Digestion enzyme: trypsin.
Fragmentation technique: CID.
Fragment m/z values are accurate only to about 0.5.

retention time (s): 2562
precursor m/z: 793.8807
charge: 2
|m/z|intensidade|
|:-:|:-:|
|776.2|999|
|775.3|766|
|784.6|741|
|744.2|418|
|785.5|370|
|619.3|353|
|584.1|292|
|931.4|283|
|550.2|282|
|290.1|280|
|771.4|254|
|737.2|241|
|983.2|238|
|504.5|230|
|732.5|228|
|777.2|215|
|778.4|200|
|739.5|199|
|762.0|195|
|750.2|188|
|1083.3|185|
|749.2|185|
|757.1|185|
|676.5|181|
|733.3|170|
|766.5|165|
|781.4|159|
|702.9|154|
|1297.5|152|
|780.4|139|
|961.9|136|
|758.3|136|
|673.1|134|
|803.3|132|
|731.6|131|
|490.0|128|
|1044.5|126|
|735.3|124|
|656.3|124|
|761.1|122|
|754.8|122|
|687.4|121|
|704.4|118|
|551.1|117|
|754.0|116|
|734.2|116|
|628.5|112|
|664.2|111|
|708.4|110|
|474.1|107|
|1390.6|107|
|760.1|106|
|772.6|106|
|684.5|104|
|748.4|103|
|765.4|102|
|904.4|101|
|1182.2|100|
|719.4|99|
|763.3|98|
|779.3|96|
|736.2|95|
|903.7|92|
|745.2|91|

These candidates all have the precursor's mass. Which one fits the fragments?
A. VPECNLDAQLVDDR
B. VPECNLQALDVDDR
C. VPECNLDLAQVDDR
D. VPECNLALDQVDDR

VPECNLQALDVDDR, labeled B. Matched b and y fragment ions: 12 for A, 14 for B, 12 for C and 10 for D.

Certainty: 99%
Peak identities: 290.1 y2, 504.5 y4, 619.3 y5, 628.5 a6, 656.3 b6, 732.5 y6, 744.2 y13^2, 766.5 b7-H2O, 784.6 b7, 803.3 y7, 931.4 y8, 1044.5 y9, 1297.5 b12, 1390.6 y12